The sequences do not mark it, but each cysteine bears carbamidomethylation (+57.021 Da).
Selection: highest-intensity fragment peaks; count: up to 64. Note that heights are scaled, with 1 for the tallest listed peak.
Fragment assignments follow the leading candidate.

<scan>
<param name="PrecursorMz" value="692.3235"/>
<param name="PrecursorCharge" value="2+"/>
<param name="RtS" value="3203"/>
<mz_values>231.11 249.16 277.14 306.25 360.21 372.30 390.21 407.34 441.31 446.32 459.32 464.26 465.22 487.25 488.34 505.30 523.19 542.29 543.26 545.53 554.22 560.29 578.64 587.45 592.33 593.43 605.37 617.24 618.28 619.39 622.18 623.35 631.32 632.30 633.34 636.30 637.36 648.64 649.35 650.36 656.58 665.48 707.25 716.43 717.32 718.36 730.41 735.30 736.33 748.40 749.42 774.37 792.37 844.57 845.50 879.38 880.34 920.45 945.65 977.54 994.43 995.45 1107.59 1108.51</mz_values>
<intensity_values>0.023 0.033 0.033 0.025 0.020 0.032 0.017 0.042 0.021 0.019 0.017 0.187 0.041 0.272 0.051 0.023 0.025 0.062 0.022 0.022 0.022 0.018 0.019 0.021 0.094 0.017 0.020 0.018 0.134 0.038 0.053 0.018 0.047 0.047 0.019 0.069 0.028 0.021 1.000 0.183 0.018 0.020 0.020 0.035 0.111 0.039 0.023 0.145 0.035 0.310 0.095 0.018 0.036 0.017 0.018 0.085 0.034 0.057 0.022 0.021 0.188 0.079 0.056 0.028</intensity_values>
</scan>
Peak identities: 306.25 (y2), 407.34 (y3), 464.26 (y4), 592.33 (y5), 649.35 (y6), 748.40 (y7), 879.38 (y8), 994.43 (y9), 1107.59 (y10), 277.14 (b2), 505.30 (b4), 636.30 (b5), 735.30 (b6), 792.37 (b7), 920.45 (b8), 631.32 (y6-H2O), 632.30 (y6-NH3), 730.41 (y7-H2O), 372.30 (b3-H2O), 487.25 (b4-H2O), 618.28 (b5-H2O), 717.32 (b6-H2O), 774.37 (b7-H2O), 249.16 (a2), 465.22 (y4 iso1), 488.34 (b4-H2O iso1), 593.43 (y5 iso1), 619.39 (b5-H2O iso1), 633.34 (y6-NH3 iso1), 637.36 (b5 iso1), 650.36 (y6 iso1), 718.36 (b6-H2O iso1), 736.33 (b6 iso1), 749.42 (y7 iso1), 880.34 (y8 iso1), 995.45 (y9 iso1), 1108.51 (y10 iso1)
What it could be:
1. EFIDMVGQGTMR, firm
Molecular formula: C58H94N16O19S2
Calculated mass: 1382.6323 Da
Bond coverage: 9 of 11
Source protein: RNA helicase (TCDM_07268, V5BEY7)
Position in protein: 264-275
Observed mass: 1382.632 Da
Order taken from the database: E1-F2, M11-R12

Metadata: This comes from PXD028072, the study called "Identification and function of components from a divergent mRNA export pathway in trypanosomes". The sample analysed here came from Trypanosoma cruzi Dm28c. The study looks for protein interactors of the mRNA export factors TcSub2 and TceIF4AIII in Trypanosoma cruzi, to find new parts of the trypanosome mRNA maturation and export machinery. Each bait purification is paired with a wild-type control purification. Sample details: strain: Dm28c; treatment: pull-down bait TcSub2. Digest: trypsin. Instrument for these spectra: LTQ Orbitrap XL ETD. Low-resolution MS/MS; allow 0.5 m/z on fragment masses.